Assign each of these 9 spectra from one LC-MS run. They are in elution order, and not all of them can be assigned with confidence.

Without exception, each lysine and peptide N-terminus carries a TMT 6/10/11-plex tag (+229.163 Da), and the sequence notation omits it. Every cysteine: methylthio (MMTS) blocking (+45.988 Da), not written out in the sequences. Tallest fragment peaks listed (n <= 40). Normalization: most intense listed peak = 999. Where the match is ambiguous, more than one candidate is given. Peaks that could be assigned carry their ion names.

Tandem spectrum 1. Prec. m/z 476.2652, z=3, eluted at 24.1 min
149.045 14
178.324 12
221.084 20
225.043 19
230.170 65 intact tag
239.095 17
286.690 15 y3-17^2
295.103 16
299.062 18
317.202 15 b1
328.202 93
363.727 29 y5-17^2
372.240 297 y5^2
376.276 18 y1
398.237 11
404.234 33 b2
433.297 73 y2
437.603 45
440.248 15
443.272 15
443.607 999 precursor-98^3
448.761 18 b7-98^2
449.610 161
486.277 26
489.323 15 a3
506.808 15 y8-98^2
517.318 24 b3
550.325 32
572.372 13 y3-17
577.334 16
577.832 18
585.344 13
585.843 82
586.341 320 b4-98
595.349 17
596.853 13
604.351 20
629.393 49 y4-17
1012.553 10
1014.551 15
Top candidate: SSLS[Phospho]PGRGK
Assignment confidence: 0.99
Lower-ranked matches: -
Theoretical neutral mass: 1425.7747 Da; Taxon: Mus musculus; Neutral mass: 1425.774 Da

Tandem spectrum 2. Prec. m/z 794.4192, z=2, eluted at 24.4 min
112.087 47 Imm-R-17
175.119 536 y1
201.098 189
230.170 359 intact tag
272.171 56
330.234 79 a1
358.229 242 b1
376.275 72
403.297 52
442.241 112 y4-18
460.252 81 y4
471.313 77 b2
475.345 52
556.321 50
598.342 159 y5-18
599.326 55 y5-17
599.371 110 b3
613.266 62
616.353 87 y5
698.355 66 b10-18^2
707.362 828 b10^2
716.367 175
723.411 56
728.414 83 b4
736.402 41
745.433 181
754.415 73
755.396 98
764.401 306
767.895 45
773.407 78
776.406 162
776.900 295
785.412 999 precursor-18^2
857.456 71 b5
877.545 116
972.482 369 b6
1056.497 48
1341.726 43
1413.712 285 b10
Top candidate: QLQEEDRGIDR
Assignment confidence: 0.99
Lower-ranked matches: -
Theoretical neutral mass: 1586.8215 Da; Taxon: Mus musculus; Neutral mass: 1586.824 Da

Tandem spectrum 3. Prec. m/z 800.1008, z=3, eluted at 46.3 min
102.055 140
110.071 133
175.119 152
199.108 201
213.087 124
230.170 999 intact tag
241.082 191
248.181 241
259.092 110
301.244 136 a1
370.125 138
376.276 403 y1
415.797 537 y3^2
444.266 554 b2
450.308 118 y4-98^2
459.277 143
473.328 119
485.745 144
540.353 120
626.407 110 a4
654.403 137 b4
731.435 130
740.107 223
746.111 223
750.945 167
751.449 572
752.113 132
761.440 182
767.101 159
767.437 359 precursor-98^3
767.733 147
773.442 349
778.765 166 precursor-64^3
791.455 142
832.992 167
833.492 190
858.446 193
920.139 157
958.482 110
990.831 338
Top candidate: VDPIM[Oxidation]SDVTPTS[Phospho]PKK
Assignment confidence: 0.85
Lower-ranked matches: -
Theoretical neutral mass: 2397.2835 Da; Taxon: Mus musculus; Neutral mass: 2397.281 Da

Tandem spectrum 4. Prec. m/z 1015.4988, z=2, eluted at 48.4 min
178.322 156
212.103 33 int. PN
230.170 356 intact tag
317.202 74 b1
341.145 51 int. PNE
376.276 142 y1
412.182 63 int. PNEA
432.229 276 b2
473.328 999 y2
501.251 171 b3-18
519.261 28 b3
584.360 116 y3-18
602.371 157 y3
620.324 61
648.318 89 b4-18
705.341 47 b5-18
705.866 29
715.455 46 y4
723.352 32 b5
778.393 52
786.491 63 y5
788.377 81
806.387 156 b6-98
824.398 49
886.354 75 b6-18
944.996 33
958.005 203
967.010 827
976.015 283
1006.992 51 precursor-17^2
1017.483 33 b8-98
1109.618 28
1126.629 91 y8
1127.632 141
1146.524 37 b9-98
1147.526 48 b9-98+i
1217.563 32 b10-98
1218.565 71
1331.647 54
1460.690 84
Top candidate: SDSFGT[Phospho]PNEAIEPK
Assignment confidence: 0.70
Lower-ranked matches: SDS[Phospho]FGTPNEAIEPK, probability 0.30
These differ only in where the modification sits.
Neutral mass: 2028.983 Da

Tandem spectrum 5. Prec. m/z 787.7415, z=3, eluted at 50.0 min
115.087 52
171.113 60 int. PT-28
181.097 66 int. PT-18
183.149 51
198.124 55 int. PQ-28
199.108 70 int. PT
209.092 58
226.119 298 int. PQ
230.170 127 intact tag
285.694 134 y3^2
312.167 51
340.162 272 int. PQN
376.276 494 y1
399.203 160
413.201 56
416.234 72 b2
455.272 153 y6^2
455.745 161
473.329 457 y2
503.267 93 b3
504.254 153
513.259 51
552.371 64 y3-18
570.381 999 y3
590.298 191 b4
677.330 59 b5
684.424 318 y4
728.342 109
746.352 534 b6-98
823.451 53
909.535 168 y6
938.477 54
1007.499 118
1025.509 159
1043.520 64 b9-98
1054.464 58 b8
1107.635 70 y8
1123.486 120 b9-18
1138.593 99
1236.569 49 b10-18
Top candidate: GESSSS[Phospho]PISLPTPQNPPK
Assignment confidence: 0.98
Lower-ranked matches: -
Theoretical neutral mass: 2360.2031 Da; Taxon: Mus musculus; Neutral mass: 2360.203 Da

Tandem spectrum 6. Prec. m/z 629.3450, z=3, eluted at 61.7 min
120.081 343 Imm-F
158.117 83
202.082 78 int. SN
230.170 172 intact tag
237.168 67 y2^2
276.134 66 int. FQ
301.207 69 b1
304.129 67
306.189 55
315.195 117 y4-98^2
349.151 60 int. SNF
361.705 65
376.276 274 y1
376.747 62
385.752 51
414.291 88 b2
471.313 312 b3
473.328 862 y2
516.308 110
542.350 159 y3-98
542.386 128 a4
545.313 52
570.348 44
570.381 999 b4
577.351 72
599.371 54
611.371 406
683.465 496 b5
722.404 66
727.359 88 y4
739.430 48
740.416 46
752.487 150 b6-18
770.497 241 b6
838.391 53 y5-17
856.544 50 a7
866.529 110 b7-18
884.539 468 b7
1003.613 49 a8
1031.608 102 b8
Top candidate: ALGVISNFQSS[Phospho]PK
Assignment confidence: 0.95
Lower-ranked matches: -
Theoretical neutral mass: 1885.0116 Da; Taxon: Mus musculus; Neutral mass: 1885.013 Da

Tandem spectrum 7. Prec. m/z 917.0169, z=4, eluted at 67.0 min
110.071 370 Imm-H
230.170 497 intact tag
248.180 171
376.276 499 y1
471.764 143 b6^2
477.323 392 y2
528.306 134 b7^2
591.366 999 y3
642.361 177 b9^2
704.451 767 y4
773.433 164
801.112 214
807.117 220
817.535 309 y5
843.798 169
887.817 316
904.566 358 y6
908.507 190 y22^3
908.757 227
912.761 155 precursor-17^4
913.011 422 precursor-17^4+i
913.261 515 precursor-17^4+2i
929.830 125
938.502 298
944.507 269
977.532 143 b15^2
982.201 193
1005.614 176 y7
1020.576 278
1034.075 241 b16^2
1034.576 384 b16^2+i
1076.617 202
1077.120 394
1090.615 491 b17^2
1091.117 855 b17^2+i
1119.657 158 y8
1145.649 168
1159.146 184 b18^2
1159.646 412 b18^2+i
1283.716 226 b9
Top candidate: RVAEQELLDASERVQLLHTQNTSLINTK
Assignment confidence: 0.99
Lower-ranked matches: -
Theoretical neutral mass: 3664.0314 Da; Taxon: Mus musculus; Neutral mass: 3664.038 Da

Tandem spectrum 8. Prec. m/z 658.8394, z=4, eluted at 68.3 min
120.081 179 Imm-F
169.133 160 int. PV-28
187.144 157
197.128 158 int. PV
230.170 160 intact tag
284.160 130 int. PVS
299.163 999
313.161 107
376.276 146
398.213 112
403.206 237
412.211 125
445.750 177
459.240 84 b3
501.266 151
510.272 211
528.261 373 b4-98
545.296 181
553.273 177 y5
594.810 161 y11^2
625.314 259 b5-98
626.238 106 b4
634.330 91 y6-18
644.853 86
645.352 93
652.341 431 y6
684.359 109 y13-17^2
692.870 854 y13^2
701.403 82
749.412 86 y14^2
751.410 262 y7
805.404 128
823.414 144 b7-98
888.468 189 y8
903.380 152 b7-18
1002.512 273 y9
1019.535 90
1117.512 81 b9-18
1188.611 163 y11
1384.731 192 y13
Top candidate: GGDS[Phospho]PPTITIPVSVNHVVSGSFR
Assignment confidence: 0.99
Lower-ranked matches: -
Theoretical neutral mass: 2631.3261 Da; Taxon: Mus musculus; Neutral mass: 2631.328 Da

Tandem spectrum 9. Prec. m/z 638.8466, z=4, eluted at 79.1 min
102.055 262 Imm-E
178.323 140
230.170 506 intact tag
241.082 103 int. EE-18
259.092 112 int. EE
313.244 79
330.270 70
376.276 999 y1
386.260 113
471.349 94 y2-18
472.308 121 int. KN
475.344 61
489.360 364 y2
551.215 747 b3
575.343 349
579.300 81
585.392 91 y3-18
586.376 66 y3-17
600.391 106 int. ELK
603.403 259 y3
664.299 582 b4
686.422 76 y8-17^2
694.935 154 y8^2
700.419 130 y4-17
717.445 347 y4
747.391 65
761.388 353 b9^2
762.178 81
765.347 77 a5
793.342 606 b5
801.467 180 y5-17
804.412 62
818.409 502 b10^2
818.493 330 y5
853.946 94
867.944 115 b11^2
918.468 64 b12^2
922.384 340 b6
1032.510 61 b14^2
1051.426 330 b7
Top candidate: CGDLEEELKNVTNNLK
Assignment confidence: 0.99
Lower-ranked matches: -
Theoretical neutral mass: 2551.3594 Da; Taxon: Mus musculus; Neutral mass: 2551.357 Da

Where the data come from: The specimen is from Mus musculus. Sample conditions: strain: C57BL/6J; material: quadriceps muscle; extract: TiO2 phosphopeptide enrichment (acetyl-lysine flow-through); sex: male; mixed groups: young, aged, aged + Corylin, pooled reference. The peptides result from digestion with trypsin. Data acquired on Orbitrap Fusion Lumos.